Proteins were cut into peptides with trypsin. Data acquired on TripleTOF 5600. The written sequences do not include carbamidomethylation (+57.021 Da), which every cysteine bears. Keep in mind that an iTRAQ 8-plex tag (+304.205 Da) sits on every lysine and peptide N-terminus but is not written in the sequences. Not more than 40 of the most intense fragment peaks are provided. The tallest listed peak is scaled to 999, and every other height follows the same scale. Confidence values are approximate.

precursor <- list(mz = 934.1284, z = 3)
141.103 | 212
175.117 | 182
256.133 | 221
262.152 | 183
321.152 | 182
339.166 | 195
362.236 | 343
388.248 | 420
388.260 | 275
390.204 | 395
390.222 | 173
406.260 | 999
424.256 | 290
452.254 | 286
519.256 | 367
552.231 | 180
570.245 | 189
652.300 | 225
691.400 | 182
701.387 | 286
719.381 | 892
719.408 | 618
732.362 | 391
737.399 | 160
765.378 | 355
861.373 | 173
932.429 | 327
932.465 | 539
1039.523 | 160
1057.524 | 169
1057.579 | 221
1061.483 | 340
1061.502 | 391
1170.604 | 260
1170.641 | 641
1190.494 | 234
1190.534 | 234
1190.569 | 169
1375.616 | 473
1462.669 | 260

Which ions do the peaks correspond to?
175.117 is y1 | 262.152 is y2 | 339.166 is internal PPSG | 390.204 is y4 | 406.260 is b1 | 519.256 is y5 | 701.387 is b4-H2O | 719.381 is b4 | 732.362 is y7 | 932.429 is y9 | 1039.523 is b8-H2O | 1061.483 is y10 | 1170.641 is b9 | 1190.534 is y11 | 1375.616 is y13 | 1462.669 is y14

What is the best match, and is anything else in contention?
TPSEPPSGLPASGQEEAENVEGASR [firm]

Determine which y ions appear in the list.
y1, y2, y4, y5, y7, y9, y10, y11, y13 and y14.

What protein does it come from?
Uncharacterized protein (BORCS6, A0ABI8AJE4), residues 32 to 56.